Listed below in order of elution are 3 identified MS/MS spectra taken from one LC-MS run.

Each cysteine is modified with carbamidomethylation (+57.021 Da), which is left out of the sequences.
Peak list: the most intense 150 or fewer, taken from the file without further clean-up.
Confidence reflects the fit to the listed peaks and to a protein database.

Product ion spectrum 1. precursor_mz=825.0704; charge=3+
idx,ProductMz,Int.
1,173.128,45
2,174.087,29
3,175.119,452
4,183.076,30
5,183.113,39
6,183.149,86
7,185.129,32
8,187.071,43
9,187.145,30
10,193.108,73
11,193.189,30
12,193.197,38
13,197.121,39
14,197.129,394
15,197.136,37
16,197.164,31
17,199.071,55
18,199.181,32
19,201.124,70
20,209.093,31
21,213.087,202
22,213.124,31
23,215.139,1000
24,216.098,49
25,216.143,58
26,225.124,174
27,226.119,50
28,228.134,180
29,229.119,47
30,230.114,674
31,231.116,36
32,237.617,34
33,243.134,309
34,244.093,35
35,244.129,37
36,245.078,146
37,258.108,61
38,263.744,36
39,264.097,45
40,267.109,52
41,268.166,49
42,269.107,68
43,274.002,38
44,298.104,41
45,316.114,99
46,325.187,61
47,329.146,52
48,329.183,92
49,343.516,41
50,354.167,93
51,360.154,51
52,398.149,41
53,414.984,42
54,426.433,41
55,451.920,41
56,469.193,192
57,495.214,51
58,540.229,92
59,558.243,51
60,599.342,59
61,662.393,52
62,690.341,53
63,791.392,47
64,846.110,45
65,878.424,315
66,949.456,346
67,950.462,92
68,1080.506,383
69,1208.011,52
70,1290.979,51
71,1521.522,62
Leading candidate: EIEDAVKDILEHMASTLESGER picked at isotope +1 - probable
Elemental formula: C103H170N28O40S
Bond coverage: 8 of 21
From protein: Integration host factor subunit beta (ihfB, A0A191W309)
Protein positions: 21-42
Protein's organism: Vibrio anguillarum
Observed mass: 2472.189 Da (M+1 peak)
Assigned peaks:
y1+: 175.119
internal-DA: 187.071
internal-DI-CO: 201.124
a2+: 215.139
y4-NH3++: 216.098
a2+ iso1: 216.143
b2-H2O+: 225.124
internal-DI: 229.119
b2+: 243.134
internal-KD: 244.129
internal-ED: 245.078
internal-EH: 267.109
internal-HM: 269.107
internal-EDA-H2O: 298.104
internal-EDA: 316.114
b3-H2O+: 354.167
internal-EHM: 398.149
b4-H2O+: 469.193
b5-H2O+: 540.229
b5+: 558.243
y6+: 690.341
y7+: 791.392
y8+: 878.424
y9+: 949.456
y9+ iso1: 950.462
y10+: 1080.506

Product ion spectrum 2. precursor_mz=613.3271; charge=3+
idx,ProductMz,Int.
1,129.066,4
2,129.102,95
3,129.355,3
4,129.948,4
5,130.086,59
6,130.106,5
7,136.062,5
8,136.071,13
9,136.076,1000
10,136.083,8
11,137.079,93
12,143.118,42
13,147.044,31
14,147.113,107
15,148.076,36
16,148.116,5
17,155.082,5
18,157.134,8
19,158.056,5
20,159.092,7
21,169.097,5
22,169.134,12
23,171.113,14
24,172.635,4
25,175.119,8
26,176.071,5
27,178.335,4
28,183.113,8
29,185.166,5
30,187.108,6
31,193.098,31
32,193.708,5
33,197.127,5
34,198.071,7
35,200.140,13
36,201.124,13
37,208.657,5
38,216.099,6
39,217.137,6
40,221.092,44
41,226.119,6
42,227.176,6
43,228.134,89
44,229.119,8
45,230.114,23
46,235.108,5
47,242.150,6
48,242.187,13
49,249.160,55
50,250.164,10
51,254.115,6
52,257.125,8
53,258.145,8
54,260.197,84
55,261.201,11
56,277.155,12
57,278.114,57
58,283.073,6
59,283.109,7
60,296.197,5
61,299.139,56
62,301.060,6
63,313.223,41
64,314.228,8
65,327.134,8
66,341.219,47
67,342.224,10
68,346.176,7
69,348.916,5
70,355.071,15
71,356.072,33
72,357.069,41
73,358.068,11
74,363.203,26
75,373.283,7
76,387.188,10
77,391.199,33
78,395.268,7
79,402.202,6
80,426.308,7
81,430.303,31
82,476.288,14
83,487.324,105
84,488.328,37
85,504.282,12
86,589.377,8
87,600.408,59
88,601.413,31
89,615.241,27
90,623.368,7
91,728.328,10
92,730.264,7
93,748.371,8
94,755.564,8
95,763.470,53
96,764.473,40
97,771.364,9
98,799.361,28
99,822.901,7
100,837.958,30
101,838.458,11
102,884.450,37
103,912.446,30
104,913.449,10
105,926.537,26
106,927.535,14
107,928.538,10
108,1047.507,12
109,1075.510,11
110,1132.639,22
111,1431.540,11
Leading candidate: YGGLSDLALYYIGGIIK with a sodium ion in place of a proton (+21.982 Da); the site is not settled - probable
Observed mass: 1836.959 Da
Assigned peaks:
y1-H2O+: 129.102
y1-NH3+: 130.086
imm(Y): 136.076
imm(Y) iso1: 137.079
internal-GL-CO: 143.118
y1+: 147.113
y1+ iso1: 148.116
internal-GL: 171.113
internal-LS-H2O: 183.113
a2+: 193.098
internal-LS: 201.124
b2+: 221.092
internal-II: 227.176
internal-GGL: 228.134
y2-H2O+: 242.187
internal-LY-CO: 249.160
internal-LY-CO iso1: 250.164
internal-GLS: 258.145
y2+: 260.197
y2+ iso1: 261.201
internal-LY: 277.155
b3+: 278.114
internal-YY-CO: 299.139
internal-YY: 327.134
internal-IGGI: 341.219
internal-IGGI iso1: 342.224
a4+: 363.203
y3+: 373.283
b4+: 391.199
y4+: 430.303
y5+: 487.324
y5+ iso1: 488.328
y6+: 600.408
y6+ iso1: 601.413
b6+: 615.241
b7+: 728.328
y7+: 763.470
y7+ iso1: 764.473
a8+: 771.364
b8+: 799.361
y16++: 837.958
y16++ iso1: 838.458
a9+: 884.450
b9+: 912.446
b9+ iso1: 913.449
y8+: 926.537
y8+ iso1: 927.535
y8+ iso2: 928.538
a10+: 1047.507
b10+: 1075.510

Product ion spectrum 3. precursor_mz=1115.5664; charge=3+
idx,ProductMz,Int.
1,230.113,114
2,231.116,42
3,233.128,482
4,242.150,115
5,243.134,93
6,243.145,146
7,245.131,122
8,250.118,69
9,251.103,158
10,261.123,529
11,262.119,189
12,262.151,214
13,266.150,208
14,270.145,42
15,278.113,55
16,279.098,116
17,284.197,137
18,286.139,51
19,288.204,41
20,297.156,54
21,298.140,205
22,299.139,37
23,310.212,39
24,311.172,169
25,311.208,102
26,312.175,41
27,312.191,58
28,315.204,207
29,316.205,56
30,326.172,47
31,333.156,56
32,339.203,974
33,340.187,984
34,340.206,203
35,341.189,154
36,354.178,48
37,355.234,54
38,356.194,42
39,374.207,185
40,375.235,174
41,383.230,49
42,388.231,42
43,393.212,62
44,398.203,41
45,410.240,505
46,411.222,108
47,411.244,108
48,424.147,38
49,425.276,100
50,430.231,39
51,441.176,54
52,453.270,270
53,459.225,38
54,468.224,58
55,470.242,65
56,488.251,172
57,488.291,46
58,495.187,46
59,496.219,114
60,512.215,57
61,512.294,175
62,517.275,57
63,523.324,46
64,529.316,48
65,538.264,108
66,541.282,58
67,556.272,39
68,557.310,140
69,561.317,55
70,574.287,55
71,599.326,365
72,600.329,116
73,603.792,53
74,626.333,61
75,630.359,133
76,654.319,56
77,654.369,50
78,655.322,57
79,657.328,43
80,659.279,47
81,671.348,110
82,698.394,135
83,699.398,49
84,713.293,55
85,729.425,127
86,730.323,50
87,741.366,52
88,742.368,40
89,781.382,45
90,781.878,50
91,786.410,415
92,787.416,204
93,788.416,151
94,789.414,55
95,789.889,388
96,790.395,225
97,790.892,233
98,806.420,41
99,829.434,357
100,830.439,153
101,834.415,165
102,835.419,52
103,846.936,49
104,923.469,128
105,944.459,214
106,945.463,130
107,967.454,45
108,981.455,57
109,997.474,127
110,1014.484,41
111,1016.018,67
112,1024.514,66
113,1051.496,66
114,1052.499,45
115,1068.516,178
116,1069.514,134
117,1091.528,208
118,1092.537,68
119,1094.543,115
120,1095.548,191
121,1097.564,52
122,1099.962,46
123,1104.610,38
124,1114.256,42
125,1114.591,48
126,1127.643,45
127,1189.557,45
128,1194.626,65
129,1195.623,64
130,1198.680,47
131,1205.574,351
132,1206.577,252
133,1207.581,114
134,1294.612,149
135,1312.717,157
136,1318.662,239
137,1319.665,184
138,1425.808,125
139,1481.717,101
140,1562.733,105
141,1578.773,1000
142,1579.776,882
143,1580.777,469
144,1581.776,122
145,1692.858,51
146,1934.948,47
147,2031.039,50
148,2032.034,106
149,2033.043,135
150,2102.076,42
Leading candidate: LMPQIAFNYYAPELLPYLNFDMVSHLSR picked at isotope +2 - probable
Elemental formula: C157H232N36O41S2
Bond coverage: 17 of 27
From protein: LPS-assembly protein LptD (lptD, A0AAW4AY00)
Protein positions: 381-408
Protein's organism: Vibrio anguillarum
Observed mass: 3343.677 Da (M+2 peak)
Assigned peaks:
b2+: 245.131
y2+: 262.151
internal-APE: 298.140
internal-AFN: 333.156
internal-PQI: 339.203
internal-PEL: 340.187
internal-PQI iso1: 340.206
internal-PEL iso1: 341.189
internal-LPY: 374.207
y3+: 375.235
internal-PQIA: 410.240
internal-APEL: 411.222
internal-PQIA iso1: 411.244
internal-NYY: 441.176
internal-PELL: 453.270
b4+: 470.242
internal-PYLN: 488.251
internal-AFNY: 496.219
internal-NYYA: 512.215
y4+: 512.294
internal-YLNF: 538.264
internal-PQIAF: 557.310
y5+: 599.326
y5+ iso1: 600.329
b6+: 654.369
internal-PQIAFN: 671.348
y6+: 698.394
y6+ iso1: 699.398
y12++: 741.366
y13-NH3++: 781.382
y13-NH3++ iso1: 781.878
y13++: 789.889
y13++ iso1: 790.395
y13++ iso2: 790.892
y7+: 829.434
y7+ iso1: 830.439
y8+: 944.459
y8+ iso1: 945.463
y17++: 1016.018
y9+: 1091.528
y9+ iso1: 1092.537
y10+: 1205.574
y10+ iso1: 1206.577
y10+ iso2: 1207.581
y11+: 1318.662
y11+ iso1: 1319.665
y12+: 1481.717
y13+: 1578.773
y13+ iso1: 1579.776
y13+ iso2: 1580.777
y13+ iso3: 1581.776
y17+: 2031.039
y17+ iso1: 2032.034
y17+ iso2: 2033.043
y18+: 2102.076

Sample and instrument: The sample material stems from Vibrio anguillarum. The peptides result from digestion with trypsin. Spectra from Q Exactive, fragmentation method HCD.